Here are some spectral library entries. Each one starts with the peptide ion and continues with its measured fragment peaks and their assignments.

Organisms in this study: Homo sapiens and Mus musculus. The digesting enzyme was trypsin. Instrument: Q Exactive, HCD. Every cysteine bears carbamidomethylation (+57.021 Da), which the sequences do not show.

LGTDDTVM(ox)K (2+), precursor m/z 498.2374
101.071 189
120.081 134
129.102 441 y1-H2O
130.087 227 y1-NH3
136.076 297
140.071 178
143.118 187 a2
147.113 444 y1
159.076 155
168.066 154
171.113 371 b2
175.119 219
185.092 161
203.103 999
230.150 141 y2-CH4SO
231.098 742
280.150 126
294.148 469 y2
362.203 152
400.692 138
432.692 403 y8-H2O++
480.243 163
494.266 155 y4
525.267 144
545.294 145 y5-CH4SO
588.274 254
609.291 202 y5
652.274 307
660.320 130 y6-CH4SO
701.358 286
724.322 207 y6
749.385 130
761.371 146 y7-CH4SO
765.356 227
766.397 154
800.378 134
818.389 378 y8-CH4SO
825.365 143 y7
864.385 135 y8-H2O
882.390 422 y8
Probability: 99%

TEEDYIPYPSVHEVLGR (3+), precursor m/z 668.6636
120.081 89
129.102 97
136.076 408 imm Y
140.071 77
147.113 125
168.065 80
173.128 427
185.092 166 int(PS)
201.123 141
203.103 593 a2
231.097 538 b2
233.128 509 int(PY-CO)
245.077 176 int(ED)
246.181 110
249.160 95
251.103 73 int(DY-CO)
261.124 235 int(PY)
263.070 73
279.098 113 int(DY)
355.701 75 y6++
360.140 71 b3
408.140 220 int(EDY)
446.262 119
475.162 109 b4
497.278 999 y9++
503.786 71
552.315 157
559.348 73
573.339 107 y5
578.809 120 y10++
620.222 73 b5-H2O
627.336 329 y11++
683.874 84 y12++
684.382 91 y12++ M+1
710.397 165 y6
874.489 116
896.495 74 y8
993.548 566 y9
1136.549 110
1253.664 354 y11
Probability: 99%

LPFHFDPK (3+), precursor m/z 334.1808
101.107 28 imm K
110.071 242 imm H
120.081 90 imm F
129.102 231 y1-H2O
130.086 94 y1-NH3
138.067 33
147.113 253 y1
173.128 17
183.149 29 a2
193.097 33
209.128 32
217.133 94 int(PF-CO)
226.155 185 y2-H2O
227.137 26 y2-NH3
244.166 999 y2
245.128 17 int(PF)
257.140 50 int(FH-CO)
268.107 29
285.135 212 int(FH)
295.120 23
313.129 30
322.645 180
338.160 22
382.150 120
382.189 129 int(PFH)
383.199 29
400.162 381 int(HFD)
428.155 22
432.204 25 int(FHF)
460.198 34
501.261 18
506.259 19 y4
529.258 26 int(PFHF)
547.230 150 int(FHFD)
557.215 69
575.224 42
616.287 18
643.319 36 y5
644.283 248 int(PFHFD)
790.389 23 y6
Probability: 99%

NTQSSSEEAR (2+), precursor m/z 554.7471
101.070 165 imm Q
110.071 201
129.102 199
130.086 110
136.075 130
138.573 93
147.113 269
157.108 108 y1-H2O
158.092 84 y1-NH3
171.075 159
175.119 569 y1
188.103 207 a2
198.086 104 b2-H2O
216.097 221 b2
225.098 231
227.113 90
230.113 93
240.097 107
246.157 197 y2
255.144 98
262.139 115
312.176 110
331.232 117
338.179 153
367.192 86
375.196 90 y3
380.208 94
390.208 221
391.212 368
409.216 184
490.240 123
536.255 399
537.238 999
545.735 131 prec-H2O++
591.268 143 y5
678.306 214 y6
765.335 668 y7
766.327 148
876.359 158 y8-NH3
893.393 253 y8
Probability: 99%